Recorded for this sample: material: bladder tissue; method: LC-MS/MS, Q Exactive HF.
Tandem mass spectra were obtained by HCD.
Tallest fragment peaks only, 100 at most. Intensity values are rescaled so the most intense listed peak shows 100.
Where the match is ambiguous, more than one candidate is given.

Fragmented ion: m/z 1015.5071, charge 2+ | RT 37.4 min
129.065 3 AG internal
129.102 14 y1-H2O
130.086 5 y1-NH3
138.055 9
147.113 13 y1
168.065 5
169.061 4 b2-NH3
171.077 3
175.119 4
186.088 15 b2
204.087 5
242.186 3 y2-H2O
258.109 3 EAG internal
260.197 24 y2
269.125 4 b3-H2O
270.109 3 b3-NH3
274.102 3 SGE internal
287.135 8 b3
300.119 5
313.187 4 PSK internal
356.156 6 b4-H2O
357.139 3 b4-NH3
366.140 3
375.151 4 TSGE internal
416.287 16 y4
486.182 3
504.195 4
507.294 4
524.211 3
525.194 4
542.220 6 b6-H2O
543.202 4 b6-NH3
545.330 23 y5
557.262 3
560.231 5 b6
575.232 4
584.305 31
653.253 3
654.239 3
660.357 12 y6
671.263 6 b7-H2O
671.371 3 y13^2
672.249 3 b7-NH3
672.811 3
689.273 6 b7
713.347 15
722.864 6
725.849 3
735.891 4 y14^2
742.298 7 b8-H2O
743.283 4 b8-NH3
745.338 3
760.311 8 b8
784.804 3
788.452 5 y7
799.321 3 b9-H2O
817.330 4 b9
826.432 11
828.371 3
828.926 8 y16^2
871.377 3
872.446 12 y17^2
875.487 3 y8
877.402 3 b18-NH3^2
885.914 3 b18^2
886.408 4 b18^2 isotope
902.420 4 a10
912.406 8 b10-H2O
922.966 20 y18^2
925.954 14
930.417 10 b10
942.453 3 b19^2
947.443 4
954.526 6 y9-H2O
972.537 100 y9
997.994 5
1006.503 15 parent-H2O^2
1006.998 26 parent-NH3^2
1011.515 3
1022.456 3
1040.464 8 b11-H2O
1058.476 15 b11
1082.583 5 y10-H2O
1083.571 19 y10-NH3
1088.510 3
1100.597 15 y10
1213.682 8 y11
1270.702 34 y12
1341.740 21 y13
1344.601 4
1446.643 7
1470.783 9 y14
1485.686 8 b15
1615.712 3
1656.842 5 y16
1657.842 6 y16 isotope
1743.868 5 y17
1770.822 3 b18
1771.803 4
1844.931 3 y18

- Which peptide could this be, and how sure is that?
  GQTSGEEAGLQPSKDEGVLK
Estimated confidence: 0.99

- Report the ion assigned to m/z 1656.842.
  The peak at m/z 1656.842 belongs to y16, i.e. the last 16 residues (GEEAGLQPSKDEGVLK), charge 1+.

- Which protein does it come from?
  Ribosomal protein S6 kinase alpha-1 (RPS6KA1, Q15418), residues 23 to 42.